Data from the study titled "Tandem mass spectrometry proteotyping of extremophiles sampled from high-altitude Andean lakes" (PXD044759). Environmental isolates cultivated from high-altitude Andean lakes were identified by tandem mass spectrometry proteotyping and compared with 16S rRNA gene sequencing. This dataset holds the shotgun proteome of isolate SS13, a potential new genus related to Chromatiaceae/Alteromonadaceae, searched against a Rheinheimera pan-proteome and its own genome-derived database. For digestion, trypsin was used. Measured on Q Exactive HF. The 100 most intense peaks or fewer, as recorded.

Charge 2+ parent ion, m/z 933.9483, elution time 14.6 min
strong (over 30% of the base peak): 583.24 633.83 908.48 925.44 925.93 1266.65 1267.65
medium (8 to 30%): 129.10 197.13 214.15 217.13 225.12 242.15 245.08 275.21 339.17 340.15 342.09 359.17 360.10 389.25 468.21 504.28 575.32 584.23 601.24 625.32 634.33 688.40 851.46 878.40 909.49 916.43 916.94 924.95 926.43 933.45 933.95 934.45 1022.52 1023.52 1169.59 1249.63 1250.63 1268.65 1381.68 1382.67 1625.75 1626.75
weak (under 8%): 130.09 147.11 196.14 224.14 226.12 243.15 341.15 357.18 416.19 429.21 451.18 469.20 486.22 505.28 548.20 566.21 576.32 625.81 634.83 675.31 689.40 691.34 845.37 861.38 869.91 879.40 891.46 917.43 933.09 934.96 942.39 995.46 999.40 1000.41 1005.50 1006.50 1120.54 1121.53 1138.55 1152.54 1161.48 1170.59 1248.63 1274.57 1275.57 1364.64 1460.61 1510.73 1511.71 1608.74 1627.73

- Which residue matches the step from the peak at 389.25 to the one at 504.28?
  A residue mass of 115.03, that of aspartate (D), matches the observed gap of 115.03.

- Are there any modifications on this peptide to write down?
  No, none to report.

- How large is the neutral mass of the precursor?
  Computed: 1865.882 Da. Method: (m/z − 1.00728) × 2.

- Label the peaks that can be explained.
  * 147.11 = y1 +K
* 275.21 = y2 +K
* 389.25 = y3 +N
* 504.28 = y4 +D
* 575.32 = y5 +A
* 688.40 = y6 +L
* 851.46 = y7 +Y
* 908.48 = y8 +G
* 1022.52 = y9 +N
* 1169.59 = y10 +F
* 1266.65 = y11 +P
* 633.83 = y11^2
* 1381.68 = y12 +D
* 691.34 = y12^2
* 1510.73 = y13 +E
* 1625.75 = y14 +D
* 869.91 = y15^2 +L
* 242.15 = b2 +QL
* 357.18 = b3 +D
* 486.22 = b4 +E
* 601.24 = b5 +D
* 845.37 = b7 +PF
* 129.10 = y1-H2O
* 130.09 = y1-NH3
* 891.46 = y8-NH3
* 1005.50 = y9-NH3
* 1248.63 = y11-H2O
* 1249.63 = y11-NH3
* 625.32 = y11-NH3^2
* 1364.64 = y12-NH3
* 1608.74 = y14-NH3
* 224.14 = b2-H2O
* 225.12 = b2-NH3
* 339.17 = b3-H2O
* 340.15 = b3-NH3
* 468.21 = b4-H2O
* 469.20 = b4-NH3
* 583.24 = b5-H2O
* 942.39 = b8-NH3
* 999.40 = b9-NH3
* 1161.48 = b10-H2O
* 1274.57 = b11-H2O
* 1460.61 = b13-H2O
* 214.15 = a2
* 924.95 = prec-H2O^2
* 925.44 = prec-NH3^2
* 933.95 = prec^2
* 243.15 = int NK
* 245.08 = int DE
* 342.09 = int DED-H2O
* 359.17 = int PFN
* 360.10 = int DED
* 416.19 = int PFNG
* 429.21 = int ADNK
* 505.28 = y4 iso1
* 576.32 = y5 iso1
* 634.33 = y11^2 iso1
* 634.83 = y11^2 iso2
* 689.40 = y6 iso1
* 909.49 = y8 iso1
* 925.93 = prec-NH3^2 iso1
* 926.43 = prec-NH3^2 iso2
* 1000.41 = b9-NH3 iso1
* 1006.50 = y9-NH3 iso1
* 1023.52 = y9 iso1
* 1170.59 = y10 iso1
* 1250.63 = y11-NH3 iso1
* 1267.65 = y11 iso1
* 1268.65 = y11 iso2
* 1275.57 = b11-H2O iso1
* 1382.67 = y12 iso1
* 1626.75 = y14 iso1

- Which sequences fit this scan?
  QLDEDPFNGYLADNKK
Match confidence: 99%

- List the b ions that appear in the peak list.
  b2, b3, b4, b5 and b7.